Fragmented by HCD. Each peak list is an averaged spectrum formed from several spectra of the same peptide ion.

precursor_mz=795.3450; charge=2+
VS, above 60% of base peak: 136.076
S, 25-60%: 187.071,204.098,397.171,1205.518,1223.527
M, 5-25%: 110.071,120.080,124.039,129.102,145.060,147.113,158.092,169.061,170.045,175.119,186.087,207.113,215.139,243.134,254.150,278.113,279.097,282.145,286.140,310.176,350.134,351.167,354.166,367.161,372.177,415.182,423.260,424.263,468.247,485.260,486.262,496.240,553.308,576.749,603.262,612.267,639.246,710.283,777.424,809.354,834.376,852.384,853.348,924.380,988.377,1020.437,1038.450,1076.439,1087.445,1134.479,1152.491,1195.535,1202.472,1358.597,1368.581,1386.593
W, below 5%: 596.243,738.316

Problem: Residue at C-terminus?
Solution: Alanine, A.

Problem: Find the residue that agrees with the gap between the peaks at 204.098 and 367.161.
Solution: Taking the difference yields 163.063, in agreement with tyrosine (Y), residue mass 163.063.

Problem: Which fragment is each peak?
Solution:
110.071,Imm-H
136.076,Imm-Y
169.061,b2-H2O
186.087,y2-H2O
187.071,b2
204.098,y2
278.113,internal-YN
282.145,b3-H2O
286.140,internal-GLD
350.134,y3-NH3
367.161,y3
397.171,b4-H2O
415.182,b4
496.240,b5-H2O
576.749,b11 2+
603.262,b12-H2O 2+
612.267,b12 2+
834.376,b8-H2O
852.384,b8
1020.437,b10-H2O
1038.450,b10
1076.439,y10
1134.479,b11-H2O
1152.491,b11
1195.535,a12
1205.518,b12-H2O
1223.527,b12
1358.597,a13
1368.581,b13-H2O
1386.593,b13

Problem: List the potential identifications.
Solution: EGLDVNSHGENAYNA
Probability correct: 99%

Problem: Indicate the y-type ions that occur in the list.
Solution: y2, y3 and y10.

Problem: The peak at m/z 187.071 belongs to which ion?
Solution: The identity of the m/z 187.071 peak is b2: the first 2 residues (EG), charge 1+.

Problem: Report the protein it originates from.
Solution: Ammonium transporter AmtB (amtB, P69681), residues 414 to 428.

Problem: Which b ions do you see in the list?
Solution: b2, b4, b8, b10, b11, b12 and b13.